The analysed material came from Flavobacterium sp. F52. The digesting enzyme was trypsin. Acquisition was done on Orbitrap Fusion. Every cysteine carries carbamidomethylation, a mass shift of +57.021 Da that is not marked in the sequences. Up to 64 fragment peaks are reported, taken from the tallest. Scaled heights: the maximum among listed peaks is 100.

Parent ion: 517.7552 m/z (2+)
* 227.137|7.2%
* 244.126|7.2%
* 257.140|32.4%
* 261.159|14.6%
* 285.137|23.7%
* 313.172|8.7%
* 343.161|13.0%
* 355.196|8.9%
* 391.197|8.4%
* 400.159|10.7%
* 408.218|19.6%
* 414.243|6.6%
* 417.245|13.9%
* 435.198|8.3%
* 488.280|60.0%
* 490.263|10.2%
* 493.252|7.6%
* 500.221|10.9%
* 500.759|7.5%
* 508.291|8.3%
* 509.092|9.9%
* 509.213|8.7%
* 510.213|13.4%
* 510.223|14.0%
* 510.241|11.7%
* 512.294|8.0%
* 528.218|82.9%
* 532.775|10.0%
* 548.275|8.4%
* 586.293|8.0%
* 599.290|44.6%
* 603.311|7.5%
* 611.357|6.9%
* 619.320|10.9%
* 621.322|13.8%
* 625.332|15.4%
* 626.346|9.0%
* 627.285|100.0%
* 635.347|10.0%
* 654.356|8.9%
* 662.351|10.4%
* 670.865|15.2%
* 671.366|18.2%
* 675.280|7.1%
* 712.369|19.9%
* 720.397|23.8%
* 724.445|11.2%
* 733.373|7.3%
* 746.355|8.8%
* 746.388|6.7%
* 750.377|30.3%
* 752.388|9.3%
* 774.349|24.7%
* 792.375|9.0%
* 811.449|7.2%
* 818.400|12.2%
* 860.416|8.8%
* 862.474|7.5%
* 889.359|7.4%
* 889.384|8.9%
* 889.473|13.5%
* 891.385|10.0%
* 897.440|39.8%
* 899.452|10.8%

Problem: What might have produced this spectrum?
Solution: HFDGAVFNK [0.99]

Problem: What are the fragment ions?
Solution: {"244.126": "y2-NH3", "257.140": "a2", "261.159": "y2", "285.137": "b2", "343.161": "int DGAV", "391.197": "y3-NH3", "400.159": "b3", "408.218": "y3", "490.263": "y4-NH3", "500.221": "a5", "510.213": "b5-H2O", "528.218": "b5", "599.290": "a6", "627.285": "b6", "635.347": "y6", "746.355": "a7", "750.377": "y7", "774.349": "b7", "897.440": "y8"}

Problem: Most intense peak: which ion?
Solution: m/z: 627.285 | Ion: b6 | Description: the first 6 residues (HFDGAV), charge 1+